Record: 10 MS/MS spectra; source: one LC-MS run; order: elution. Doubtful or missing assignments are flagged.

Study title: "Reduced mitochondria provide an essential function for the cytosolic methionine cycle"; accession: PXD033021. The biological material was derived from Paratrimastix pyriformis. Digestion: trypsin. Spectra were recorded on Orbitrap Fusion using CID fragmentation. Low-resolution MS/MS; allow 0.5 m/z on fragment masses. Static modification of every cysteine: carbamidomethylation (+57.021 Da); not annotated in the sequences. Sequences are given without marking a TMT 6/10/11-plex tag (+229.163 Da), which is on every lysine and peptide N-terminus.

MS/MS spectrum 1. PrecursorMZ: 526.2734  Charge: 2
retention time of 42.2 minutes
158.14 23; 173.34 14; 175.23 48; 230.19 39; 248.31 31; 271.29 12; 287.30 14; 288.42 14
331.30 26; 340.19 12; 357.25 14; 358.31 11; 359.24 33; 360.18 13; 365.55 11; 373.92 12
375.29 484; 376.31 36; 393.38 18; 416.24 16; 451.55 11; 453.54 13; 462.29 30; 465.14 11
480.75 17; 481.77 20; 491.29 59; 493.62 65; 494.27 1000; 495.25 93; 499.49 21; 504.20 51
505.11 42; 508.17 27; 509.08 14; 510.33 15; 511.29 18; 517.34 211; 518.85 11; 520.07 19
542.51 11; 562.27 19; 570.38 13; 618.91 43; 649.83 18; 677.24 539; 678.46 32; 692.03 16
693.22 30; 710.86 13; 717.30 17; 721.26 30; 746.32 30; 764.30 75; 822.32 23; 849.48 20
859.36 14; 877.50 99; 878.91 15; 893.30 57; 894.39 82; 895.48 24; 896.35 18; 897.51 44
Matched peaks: 175.23: y1+; 375.29: y3+; 721.26: y6+; 331.30: b1+; 491.29: b2+; 677.24: b4+; 764.30: b5+; 877.50: b6+; 158.14: y1-NH3+; 746.32: b5-H2O+; 849.48: a6+; 517.34: prec-H2O++; 376.31: y3+ M+1
Putative peptide: TCADSLR - 0.90
Chemical formula: C39[13C]4H75N12[15N]O15S
Mass error: -0.8 ppm
Share of listed intensity explained: 43%
Residues whose order the peaks leave open: A3-D4

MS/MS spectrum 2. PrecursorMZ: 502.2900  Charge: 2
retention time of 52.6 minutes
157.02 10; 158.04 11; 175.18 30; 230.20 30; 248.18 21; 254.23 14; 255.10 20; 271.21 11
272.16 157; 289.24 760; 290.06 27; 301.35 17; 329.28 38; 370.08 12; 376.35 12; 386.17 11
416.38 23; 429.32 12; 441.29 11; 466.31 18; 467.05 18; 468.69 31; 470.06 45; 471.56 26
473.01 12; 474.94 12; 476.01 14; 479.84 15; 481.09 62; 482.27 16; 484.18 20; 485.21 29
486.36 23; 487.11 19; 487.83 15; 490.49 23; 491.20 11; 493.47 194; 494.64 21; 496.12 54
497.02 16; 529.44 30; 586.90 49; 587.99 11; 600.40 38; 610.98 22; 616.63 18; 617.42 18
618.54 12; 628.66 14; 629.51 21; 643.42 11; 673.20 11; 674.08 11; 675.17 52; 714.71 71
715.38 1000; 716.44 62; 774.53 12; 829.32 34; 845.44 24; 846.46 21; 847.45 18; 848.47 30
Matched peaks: 175.18: y1+; 289.24: y2+; 329.28: b1+; 416.38: b2+; 529.44: b3+; 600.40: b4+; 715.38: b5+; 829.32: b6+; 272.16: y2-NH3+; 493.47: prec-H2O++; 716.44: b5+ M+1
Putative peptide: VSIADNR - 0.85
Chemical formula: C39[13C]4H75N12[15N]O14
Mass error: -0.6 ppm
Share of listed intensity explained: 67%
Residues whose order the peaks leave open: none

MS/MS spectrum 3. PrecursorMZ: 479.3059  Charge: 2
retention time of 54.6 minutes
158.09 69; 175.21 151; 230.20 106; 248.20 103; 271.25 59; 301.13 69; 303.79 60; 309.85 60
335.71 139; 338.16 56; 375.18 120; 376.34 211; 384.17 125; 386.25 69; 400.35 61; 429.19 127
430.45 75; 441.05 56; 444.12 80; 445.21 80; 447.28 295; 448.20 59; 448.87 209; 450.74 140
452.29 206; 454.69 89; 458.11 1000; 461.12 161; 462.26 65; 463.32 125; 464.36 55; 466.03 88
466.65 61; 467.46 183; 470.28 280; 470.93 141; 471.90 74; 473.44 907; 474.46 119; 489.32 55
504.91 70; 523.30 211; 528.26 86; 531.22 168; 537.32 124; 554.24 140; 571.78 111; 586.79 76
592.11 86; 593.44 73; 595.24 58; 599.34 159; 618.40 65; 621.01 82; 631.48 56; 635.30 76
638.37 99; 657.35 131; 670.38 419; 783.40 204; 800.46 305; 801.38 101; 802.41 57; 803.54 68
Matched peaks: nothing assigned
Putative peptide: no confident match

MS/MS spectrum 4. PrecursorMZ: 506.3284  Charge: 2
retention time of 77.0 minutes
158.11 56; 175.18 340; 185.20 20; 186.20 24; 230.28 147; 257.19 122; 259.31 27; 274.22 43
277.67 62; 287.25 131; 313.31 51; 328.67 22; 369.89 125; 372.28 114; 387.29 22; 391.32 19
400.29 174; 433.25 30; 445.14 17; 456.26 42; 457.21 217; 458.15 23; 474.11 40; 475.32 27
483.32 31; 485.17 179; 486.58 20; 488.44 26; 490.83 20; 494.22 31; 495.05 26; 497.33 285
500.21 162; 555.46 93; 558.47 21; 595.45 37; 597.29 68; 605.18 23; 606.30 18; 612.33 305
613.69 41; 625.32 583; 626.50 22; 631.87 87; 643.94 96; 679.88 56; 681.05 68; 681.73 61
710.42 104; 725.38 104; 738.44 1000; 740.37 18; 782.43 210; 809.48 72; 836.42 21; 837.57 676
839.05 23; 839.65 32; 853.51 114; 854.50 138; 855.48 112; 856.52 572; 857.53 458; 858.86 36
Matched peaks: 175.18: y1+; 274.22: y2+; 387.29: y3+; 555.46: y5+; 612.33: y6+; 725.38: y7+; 287.25: b1+; 400.29: b2+; 457.21: b3+; 625.32: b5+; 738.44: b6+; 837.57: b7+; 158.11: y1-NH3+; 257.19: y2-NH3+; 595.45: y6-NH3+; 259.31: a1+; 372.28: a2+; 710.42: a6+; 497.33: prec-H2O++; 626.50: b5+ M+1
Putative peptide: GLGPALVR - 0.95
Chemical formula: C43[13C]4H83N12[15N]O11
Mass error: -1.7 ppm
Share of listed intensity explained: 56%
Residues whose order the peaks leave open: P4-A5

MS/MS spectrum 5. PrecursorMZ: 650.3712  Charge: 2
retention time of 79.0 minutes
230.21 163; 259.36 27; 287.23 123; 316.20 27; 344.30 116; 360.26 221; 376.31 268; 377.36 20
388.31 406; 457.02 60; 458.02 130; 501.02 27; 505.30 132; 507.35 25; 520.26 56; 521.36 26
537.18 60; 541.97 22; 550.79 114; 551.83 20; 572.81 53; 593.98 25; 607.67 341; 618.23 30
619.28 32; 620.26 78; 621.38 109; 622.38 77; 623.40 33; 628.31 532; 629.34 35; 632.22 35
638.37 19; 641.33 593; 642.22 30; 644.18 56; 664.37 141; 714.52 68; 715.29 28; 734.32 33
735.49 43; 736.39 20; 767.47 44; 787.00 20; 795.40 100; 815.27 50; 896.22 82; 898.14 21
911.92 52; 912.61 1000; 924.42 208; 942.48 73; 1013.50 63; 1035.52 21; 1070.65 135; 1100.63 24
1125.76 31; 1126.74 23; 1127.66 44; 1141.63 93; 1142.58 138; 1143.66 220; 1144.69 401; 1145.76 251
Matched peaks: 376.31: y1+; 505.30: y2+; 912.61: y5+; 1013.50: y6+; 507.35: y6++; 287.23: b1+; 388.31: b2+; 795.40: b5+; 924.42: b6+; 259.36: a1+; 360.26: a2+; 767.47: a5+; 641.33: prec-H2O++; 377.36: y1+ M+1
Putative peptide: GTPYFEK - 0.50

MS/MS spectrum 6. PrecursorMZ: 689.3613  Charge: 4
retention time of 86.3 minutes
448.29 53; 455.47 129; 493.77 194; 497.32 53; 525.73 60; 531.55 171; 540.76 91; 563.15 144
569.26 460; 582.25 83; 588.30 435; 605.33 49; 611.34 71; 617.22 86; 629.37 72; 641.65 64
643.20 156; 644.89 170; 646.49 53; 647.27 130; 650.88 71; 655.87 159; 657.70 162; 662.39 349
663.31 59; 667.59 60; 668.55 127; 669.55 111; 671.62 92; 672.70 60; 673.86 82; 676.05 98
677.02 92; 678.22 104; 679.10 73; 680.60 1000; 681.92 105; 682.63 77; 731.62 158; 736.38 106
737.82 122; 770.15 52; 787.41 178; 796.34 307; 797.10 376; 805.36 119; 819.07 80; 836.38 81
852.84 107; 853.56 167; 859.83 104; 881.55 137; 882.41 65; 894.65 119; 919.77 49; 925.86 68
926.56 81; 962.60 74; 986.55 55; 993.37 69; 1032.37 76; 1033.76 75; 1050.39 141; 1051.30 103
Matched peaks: 448.29: y4+; 563.15: y5+; 805.36: y7+; 993.37: y9+; 497.32: y9++; 1050.39: y10+; 525.73: y10++; 540.76: b9++; 605.33: b10++; 655.87: b11++; 796.34: b14++; 852.84: b15++; 881.55: b16++; 787.41: b14-H2O++ or y7-H2O+; 1051.30: y10+ M+1
Putative peptide: SGPRPVVSAETAPLLGSTNQDGTDR - 0.90
Chemical formula: C112[13C]4H193N34[15N]O42
Mass error: +0.5 ppm
Share of listed intensity explained: 20%
Residues whose order the peaks leave open: S1-A9, A12-L14, S17-T18, N19-Q20, G22-R25

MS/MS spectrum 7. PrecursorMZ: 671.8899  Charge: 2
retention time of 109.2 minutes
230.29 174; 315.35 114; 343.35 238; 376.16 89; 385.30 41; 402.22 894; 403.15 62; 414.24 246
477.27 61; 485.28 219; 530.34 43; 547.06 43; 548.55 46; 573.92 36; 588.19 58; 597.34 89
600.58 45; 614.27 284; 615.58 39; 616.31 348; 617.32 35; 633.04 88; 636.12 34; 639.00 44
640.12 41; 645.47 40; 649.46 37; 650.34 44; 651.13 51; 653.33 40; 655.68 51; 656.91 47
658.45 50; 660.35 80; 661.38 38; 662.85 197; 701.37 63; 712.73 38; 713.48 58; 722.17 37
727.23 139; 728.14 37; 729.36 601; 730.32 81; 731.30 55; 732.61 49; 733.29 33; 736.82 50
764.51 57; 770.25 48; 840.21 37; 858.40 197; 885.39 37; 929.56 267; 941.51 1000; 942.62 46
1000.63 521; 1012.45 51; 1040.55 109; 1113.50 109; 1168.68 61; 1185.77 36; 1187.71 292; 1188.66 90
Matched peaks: 402.22: y3+; 614.27: y5+; 727.23: y6+; 858.40: y7+; 929.56: y8+; 1000.63: y9+; 343.35: b1+; 414.24: b2+; 485.28: b3+; 616.31: b4+; 729.36: b5+; 941.51: b7+; 1040.55: b8+; 1168.68: b9+; 597.34: y5-NH3+; 315.35: a1+; 701.37: a5+; 662.85: prec-H2O++; 403.15: y3+ M+1; 617.32: b4+ M+1; 728.14: y6+ M+1; 730.32: b5+ M+1; 942.62: b7+ M+1
Putative peptide: LAAMLPDVQR - 0.99
Chemical formula: C56[13C]4H104N15[15N]O16S
Mass error: +0.8 ppm
Share of listed intensity explained: 71%
Residues whose order the peaks leave open: P6-D7

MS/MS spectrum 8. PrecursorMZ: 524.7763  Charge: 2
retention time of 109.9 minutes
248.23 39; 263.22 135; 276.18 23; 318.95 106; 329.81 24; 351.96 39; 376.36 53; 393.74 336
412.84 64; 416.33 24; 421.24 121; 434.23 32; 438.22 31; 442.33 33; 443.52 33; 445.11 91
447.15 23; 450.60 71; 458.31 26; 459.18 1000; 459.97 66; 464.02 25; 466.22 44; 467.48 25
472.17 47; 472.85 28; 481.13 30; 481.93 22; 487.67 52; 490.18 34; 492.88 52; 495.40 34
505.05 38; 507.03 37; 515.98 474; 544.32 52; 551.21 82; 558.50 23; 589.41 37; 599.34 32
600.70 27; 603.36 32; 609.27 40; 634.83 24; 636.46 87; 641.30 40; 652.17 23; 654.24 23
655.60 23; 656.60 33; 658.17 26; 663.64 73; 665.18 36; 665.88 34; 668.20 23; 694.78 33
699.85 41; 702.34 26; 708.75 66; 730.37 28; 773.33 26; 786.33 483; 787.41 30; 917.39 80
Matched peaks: nothing assigned
Putative peptide: no reliable match

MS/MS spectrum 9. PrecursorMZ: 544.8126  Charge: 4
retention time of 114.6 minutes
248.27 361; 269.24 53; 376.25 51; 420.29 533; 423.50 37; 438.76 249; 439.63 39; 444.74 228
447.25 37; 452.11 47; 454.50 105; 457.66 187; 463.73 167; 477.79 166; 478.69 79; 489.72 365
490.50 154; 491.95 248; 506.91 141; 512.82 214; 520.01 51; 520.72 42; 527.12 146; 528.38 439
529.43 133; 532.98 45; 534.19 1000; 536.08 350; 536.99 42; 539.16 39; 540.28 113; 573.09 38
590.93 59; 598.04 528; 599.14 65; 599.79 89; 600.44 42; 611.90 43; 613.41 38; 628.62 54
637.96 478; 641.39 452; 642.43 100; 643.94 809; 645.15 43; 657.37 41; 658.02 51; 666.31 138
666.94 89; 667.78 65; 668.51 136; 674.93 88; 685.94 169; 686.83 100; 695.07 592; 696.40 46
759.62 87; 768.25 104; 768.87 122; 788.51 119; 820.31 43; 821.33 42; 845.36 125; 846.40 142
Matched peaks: nothing assigned
Putative peptide: no confident match

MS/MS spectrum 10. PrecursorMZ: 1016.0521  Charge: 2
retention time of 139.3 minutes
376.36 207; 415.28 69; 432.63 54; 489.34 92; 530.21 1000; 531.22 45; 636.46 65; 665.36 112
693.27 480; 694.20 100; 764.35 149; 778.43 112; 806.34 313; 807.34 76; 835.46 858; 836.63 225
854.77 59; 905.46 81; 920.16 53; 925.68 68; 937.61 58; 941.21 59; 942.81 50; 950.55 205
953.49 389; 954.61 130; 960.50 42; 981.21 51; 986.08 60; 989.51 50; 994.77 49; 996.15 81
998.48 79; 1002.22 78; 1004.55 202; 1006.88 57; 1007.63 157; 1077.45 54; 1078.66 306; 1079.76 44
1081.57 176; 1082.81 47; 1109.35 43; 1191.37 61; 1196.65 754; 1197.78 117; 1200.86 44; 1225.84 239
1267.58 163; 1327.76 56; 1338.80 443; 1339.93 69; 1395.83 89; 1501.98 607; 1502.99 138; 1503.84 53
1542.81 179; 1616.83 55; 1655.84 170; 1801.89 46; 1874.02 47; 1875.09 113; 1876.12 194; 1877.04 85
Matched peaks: 376.36: y1+; 489.34: y2+; 636.46: y3+; 1267.58: y9+; 1338.80: y10+; 693.27: b4+; 764.35: b5+; 1395.83: b11+; 1542.81: b12+; 1655.84: b13+; 950.55: y6-NH3+; 415.28: b2-NH3+; 989.51: b7-H2O+; 665.36: a4+; 694.20: b4+ M+1; 1339.93: y10+ M+1
Putative peptide: MANFARSGEMAFLK - 0.75